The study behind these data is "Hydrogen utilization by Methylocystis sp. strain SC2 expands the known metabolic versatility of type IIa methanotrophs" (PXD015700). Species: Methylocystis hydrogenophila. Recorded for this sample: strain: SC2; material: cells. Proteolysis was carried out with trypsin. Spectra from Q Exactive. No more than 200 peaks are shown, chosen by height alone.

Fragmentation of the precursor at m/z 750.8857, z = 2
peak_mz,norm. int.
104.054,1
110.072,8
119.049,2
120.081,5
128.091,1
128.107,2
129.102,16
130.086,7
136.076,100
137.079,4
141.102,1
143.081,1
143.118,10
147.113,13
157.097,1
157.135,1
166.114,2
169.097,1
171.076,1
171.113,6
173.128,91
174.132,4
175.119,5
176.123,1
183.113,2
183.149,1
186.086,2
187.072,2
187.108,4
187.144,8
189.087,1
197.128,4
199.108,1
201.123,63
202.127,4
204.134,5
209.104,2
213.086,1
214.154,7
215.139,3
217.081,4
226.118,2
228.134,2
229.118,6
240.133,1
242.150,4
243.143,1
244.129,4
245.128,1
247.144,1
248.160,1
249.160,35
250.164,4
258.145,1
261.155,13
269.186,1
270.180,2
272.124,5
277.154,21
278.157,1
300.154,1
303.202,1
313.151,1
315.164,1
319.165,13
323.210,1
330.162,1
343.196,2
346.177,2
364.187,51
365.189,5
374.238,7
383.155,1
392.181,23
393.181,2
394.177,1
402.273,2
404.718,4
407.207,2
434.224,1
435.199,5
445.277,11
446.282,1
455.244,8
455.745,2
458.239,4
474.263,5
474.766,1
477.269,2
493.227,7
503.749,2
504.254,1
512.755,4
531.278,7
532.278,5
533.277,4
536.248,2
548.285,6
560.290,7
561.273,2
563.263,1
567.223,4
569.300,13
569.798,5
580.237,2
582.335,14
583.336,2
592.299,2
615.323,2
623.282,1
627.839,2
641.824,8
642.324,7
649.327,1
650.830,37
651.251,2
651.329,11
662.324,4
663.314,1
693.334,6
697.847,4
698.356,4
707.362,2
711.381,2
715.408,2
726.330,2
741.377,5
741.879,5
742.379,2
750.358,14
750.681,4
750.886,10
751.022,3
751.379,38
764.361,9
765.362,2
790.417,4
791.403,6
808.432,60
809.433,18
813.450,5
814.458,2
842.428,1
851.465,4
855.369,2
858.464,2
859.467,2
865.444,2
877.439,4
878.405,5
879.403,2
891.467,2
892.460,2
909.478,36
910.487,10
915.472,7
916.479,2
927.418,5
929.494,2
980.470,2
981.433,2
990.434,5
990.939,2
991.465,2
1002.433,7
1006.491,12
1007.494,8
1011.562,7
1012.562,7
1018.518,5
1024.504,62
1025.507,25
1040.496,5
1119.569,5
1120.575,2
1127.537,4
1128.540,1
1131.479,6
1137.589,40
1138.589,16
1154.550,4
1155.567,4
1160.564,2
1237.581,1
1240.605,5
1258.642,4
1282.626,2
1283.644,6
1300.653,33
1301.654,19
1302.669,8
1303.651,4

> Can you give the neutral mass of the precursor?
The m/z less the proton mass (1.00728), all multiplied by 2, is 1499.757 Da.

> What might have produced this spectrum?
1. SIYLDTPEHALNK | 99%

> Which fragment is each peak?
110.072: immonium H
129.102: y1-H2O
130.086: y1-NH3
136.076: immonium Y
137.079: immonium Y iso1
147.113: y1
171.113: internal-TP-CO
173.128: a2
174.132: a2 iso1
183.113: b2-H2O
189.087: internal-DT-CO
199.108: internal-TP
201.123: b2
202.127: b2 iso1
209.104: internal-HA
217.081: internal-DT
228.134: internal-LN
229.118: internal-LD
243.143: y2-H2O
244.129: y2-NH3
249.160: internal-IY-CO
250.164: internal-IY-CO iso1
261.155: y2
277.154: internal-IY
278.157: internal-IY iso1
346.177: b3-H2O
364.187: b3
365.189: b3 iso1
374.238: y3
392.181: internal-YLD
393.181: internal-YLD iso1
404.718: y7 2+
435.199: internal-PEHA
445.277: y4
446.282: y4 iso1
455.244: y8 2+
455.745: y8 2+ iso1
477.269: b4
493.227: internal-YLDT
503.749: y9-H2O 2+
504.254: y9-H2O 2+ iso1
512.755: y9 2+
548.285: internal-PEHAL
560.290: y10-H2O 2+
569.300: y10 2+
569.798: y10 2+ iso1
582.335: y5
583.336: y5 iso1
592.299: b5
641.824: y11-H2O 2+
642.324: y11-H2O 2+ iso1
650.830: y11 2+
651.329: y11 2+ iso1
662.324: internal-PEHALN
711.381: y6
750.886: p 2+
790.417: y7-H2O
791.403: y7-NH3
808.432: y7
809.433: y7 iso1
891.467: y8-H2O
892.460: y8-NH3
909.478: y8
910.487: y8 iso1
1006.491: y9-H2O
1007.494: y9-H2O iso1
1024.504: y9
1025.507: y9 iso1
1119.569: y10-H2O
1120.575: y10-H2O iso1
1127.537: b10
1128.540: b10 iso1
1137.589: y10
1138.589: y10 iso1
1300.653: y11
1301.654: y11 iso1
1302.669: y11 iso2

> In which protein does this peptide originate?
CHAD domain-containing protein (EHO51_13470, A0A3G8M6M8, Methylocystis rosea), residues 39 to 51.